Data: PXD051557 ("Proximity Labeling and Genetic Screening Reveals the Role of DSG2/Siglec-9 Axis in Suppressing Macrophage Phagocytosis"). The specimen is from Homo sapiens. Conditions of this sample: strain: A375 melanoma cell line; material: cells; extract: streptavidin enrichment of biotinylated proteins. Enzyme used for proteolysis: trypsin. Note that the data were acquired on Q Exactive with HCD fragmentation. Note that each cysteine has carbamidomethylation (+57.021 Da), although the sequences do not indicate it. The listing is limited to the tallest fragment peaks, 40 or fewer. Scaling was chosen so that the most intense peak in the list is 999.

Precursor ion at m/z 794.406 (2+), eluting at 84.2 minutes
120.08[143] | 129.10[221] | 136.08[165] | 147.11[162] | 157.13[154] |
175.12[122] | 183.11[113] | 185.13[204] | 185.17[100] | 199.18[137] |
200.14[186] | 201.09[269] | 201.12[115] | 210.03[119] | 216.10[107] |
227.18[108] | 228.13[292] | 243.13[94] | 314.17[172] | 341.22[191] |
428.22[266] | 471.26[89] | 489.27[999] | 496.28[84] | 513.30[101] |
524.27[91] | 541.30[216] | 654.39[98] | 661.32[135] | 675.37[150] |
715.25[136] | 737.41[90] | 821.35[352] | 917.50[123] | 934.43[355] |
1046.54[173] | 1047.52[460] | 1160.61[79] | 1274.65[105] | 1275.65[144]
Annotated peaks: y1-18 129.10 | y1 147.11 | int(IL-28) 199.18 | int(IN-28) 200.14 | b2 201.09 | int(IL) 227.18 | int(IN) 228.13 | int(EI) 243.13 | b3 314.17 | int(INI) 341.22 | b4 428.22 | y5-18 471.26 | y5 489.27 | a5 513.30 | b5-17 524.27 | b5 541.30 | b6 654.39 | y7 661.32 | y8 821.35 | y9 934.43 | y10 1047.52 | y11 1160.61 | y12 1274.65 | y12 M+1 1275.65
Call: AEINILLCGDPGTSK
Confidence in the match: near certain
Mods: only the fixed ones
Calculated mass: 1586.7974 Da
Share of listed intensity explained: 72%
Backbone bonds with an ion: 9 of 14
From protein: DNA replication licensing factor MCM4 (MCM4, P33991)
Position in protein: 502-516
Measured neutral mass: 1586.797 Da
Residues whose order the peaks leave open: A1-E2, G9-D10, P11-S14